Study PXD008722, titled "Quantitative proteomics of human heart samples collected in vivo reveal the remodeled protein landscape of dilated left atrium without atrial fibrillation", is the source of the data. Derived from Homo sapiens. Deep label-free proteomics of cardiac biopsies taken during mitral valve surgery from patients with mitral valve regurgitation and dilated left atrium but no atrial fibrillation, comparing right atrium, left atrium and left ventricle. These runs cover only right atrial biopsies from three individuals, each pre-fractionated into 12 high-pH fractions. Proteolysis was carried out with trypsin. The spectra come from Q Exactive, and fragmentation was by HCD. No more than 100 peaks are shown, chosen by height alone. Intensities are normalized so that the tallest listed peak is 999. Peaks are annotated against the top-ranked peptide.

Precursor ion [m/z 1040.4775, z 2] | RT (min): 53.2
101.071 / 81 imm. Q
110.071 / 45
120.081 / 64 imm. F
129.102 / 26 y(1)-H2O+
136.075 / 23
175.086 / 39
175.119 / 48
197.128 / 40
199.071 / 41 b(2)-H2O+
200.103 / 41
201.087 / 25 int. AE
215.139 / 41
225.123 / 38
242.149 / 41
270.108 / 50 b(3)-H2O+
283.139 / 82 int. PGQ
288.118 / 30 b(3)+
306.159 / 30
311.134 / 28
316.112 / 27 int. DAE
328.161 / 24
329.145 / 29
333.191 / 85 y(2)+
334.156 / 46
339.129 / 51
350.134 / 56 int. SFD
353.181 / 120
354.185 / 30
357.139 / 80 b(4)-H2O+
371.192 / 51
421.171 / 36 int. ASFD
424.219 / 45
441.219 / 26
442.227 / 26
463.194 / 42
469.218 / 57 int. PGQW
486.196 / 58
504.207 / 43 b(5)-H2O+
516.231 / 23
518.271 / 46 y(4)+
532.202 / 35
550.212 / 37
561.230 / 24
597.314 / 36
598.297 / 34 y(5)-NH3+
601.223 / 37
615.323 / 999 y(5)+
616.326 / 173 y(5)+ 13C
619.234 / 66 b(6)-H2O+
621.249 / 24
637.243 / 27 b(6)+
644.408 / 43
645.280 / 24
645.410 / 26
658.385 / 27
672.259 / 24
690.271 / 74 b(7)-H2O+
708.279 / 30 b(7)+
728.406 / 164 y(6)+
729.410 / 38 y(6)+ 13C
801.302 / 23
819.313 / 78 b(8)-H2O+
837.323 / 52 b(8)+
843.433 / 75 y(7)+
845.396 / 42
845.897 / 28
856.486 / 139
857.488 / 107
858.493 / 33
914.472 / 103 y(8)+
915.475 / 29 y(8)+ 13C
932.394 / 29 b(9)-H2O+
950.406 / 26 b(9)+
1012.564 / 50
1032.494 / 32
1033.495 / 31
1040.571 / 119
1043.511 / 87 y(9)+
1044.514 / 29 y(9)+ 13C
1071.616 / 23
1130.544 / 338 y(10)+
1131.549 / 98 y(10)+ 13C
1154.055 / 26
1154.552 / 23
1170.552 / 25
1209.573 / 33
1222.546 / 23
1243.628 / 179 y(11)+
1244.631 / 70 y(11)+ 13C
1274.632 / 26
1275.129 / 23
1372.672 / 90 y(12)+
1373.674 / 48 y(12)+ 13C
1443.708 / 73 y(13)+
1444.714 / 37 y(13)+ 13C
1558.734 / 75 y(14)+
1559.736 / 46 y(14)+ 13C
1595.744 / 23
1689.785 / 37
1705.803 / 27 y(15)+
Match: ESASFDAEISEADIPGQWK
Confidence: 99%
Could also be: n/a
Mods: none | Molecular formula: C91H134N22O34 | Theoretical neutral mass: 2078.9433 Da | Precursor error: -1.4 ppm | Protein: Titin (TTN, Q8WZ42) | Protein positions: 12339-12357
Probably mixed in: ELQAQLQEQQVQVEM[Oxidation]DMSKPDLTAALR [z=3] - y(1)+ 175.12, b(3)+ 371.19, b(4)+ 442.23, y(6)+ 644.41, y(8)+ 856.49, y(10)+ 1071.62